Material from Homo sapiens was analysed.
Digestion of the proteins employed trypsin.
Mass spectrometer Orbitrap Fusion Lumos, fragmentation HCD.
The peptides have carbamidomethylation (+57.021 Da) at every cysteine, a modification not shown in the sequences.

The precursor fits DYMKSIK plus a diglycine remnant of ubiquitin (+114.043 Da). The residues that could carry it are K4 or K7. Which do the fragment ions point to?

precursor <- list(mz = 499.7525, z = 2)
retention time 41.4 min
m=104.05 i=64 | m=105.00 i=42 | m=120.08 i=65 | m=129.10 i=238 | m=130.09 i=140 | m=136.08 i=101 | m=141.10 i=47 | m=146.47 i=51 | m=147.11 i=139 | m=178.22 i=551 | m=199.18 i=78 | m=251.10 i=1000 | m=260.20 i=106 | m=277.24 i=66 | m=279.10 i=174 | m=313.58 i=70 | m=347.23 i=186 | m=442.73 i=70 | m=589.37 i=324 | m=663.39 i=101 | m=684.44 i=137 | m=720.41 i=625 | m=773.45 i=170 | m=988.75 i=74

The fragment evidence, y1 at 147.11, y2 at 260.20 and y3 at 347.23, agrees with K4 but not with K7. The modification resides on K4; written in full, DYMK[+114.0429]SIK.

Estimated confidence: very high, 99%
Explained peaks: 104.05 -> imm. M | 129.10 -> y1-H2O | 130.09 -> y1-NH3 | 136.08 -> imm. Y | 147.11 -> y1 | 251.10 -> a2 | 260.20 -> y2 | 279.10 -> b2 | 347.23 -> y3 | 589.37 -> y4 | 720.41 -> y5